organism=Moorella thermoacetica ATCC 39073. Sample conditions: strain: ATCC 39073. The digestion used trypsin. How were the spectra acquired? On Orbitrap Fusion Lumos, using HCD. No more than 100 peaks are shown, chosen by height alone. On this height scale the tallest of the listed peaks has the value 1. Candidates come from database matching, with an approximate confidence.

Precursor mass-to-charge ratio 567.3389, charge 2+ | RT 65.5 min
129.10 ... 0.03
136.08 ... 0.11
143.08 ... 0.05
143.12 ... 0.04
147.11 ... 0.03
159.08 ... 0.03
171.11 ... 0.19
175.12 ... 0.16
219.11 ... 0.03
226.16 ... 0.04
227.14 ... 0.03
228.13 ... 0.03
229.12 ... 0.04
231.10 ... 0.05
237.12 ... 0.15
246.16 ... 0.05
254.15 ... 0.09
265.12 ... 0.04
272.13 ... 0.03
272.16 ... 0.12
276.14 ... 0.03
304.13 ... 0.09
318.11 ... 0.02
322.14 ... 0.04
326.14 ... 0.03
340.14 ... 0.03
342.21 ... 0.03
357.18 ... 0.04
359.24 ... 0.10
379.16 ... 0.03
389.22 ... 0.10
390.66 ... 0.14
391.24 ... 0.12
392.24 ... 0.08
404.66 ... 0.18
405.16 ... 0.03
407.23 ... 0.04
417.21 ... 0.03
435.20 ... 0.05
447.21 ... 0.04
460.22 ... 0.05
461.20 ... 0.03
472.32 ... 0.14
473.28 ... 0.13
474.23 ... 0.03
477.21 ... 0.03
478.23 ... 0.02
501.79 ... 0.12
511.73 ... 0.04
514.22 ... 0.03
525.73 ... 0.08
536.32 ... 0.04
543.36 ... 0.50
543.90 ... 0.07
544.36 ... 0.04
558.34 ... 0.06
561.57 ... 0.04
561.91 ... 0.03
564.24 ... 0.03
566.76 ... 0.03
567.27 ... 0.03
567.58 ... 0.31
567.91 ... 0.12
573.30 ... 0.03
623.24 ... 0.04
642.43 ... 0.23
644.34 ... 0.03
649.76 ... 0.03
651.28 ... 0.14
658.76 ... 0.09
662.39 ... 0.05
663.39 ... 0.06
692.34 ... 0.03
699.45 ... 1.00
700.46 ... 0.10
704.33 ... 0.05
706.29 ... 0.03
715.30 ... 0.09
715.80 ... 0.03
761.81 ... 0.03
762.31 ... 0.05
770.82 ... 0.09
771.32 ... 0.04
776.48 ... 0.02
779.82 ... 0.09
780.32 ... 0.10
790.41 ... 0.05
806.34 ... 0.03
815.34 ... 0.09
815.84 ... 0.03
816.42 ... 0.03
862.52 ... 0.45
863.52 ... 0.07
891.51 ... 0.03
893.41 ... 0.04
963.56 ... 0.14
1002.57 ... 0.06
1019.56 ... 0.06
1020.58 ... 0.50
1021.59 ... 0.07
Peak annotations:
  136.08 immonium Y
  143.12 a2
  159.08 int(GT)
  171.11 b2
  175.12 y1
  228.13 int(GVA)
  237.12 int(TY-CO)
  246.16 y2
  254.15 b3-H2O
  265.12 int(TY)
  272.16 b3
  304.13 int(GTY-H2O)
  322.14 int(GTY)
  342.21 y3-NH3
  359.24 y3
  379.16 int(GTYG)
  417.21 b4-H2O
  472.32 y4
  473.28 y9-H2O++
  501.79 y10-H2O++
  543.36 y5
  544.36 y5 M+1
  558.34 prec-H2O++
  573.30 b6-H2O
  642.43 y6
  644.34 b7-H2O
  699.45 y7
  700.46 y7 M+1
  862.52 y8
  863.52 y8 M+1
  963.56 y9
  1002.57 y10-H2O
  1020.58 y10
  1021.59 y10 M+1
Plausible peptides:
- IGTYGVAILAR: almost certain, 99%
Molecular formula: C52H88N14O14
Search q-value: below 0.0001
Precursor neutral mass: 1132.663 Da
Order not fixed by the main ion series: none